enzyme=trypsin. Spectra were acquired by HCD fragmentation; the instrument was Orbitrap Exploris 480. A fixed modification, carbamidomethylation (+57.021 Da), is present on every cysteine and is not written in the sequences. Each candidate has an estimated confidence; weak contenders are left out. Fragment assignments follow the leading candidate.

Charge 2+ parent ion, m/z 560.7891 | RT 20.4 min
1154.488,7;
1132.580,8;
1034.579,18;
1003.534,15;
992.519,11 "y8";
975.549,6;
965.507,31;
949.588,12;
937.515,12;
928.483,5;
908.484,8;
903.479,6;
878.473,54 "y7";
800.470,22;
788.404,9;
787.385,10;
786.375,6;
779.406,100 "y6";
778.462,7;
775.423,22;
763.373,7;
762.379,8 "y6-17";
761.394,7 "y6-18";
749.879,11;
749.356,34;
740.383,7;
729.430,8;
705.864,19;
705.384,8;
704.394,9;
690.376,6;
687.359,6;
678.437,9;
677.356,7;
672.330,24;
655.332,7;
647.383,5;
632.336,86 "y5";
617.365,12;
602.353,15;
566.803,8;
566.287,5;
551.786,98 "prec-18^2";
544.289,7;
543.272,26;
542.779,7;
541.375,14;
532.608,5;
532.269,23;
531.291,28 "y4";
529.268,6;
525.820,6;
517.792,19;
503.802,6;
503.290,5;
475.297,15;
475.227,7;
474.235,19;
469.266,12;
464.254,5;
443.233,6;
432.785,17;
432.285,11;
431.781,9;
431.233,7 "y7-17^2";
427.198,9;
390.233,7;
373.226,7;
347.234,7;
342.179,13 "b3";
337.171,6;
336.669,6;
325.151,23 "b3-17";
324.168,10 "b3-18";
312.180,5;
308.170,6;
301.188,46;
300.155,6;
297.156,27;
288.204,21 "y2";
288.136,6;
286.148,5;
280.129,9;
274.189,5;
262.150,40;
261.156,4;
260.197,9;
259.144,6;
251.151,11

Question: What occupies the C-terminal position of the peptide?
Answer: Arginine (R)

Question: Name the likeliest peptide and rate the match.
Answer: QNVFTNELR
Probability: 99%
Could also be: nothing close

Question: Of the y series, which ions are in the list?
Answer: y2, y4, y5, y6, y7 and y8.

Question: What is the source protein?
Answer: Inner membrane protein YqiK (MXAN_3571, Q1D6G2), residues 212 to 220.

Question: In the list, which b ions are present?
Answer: b3.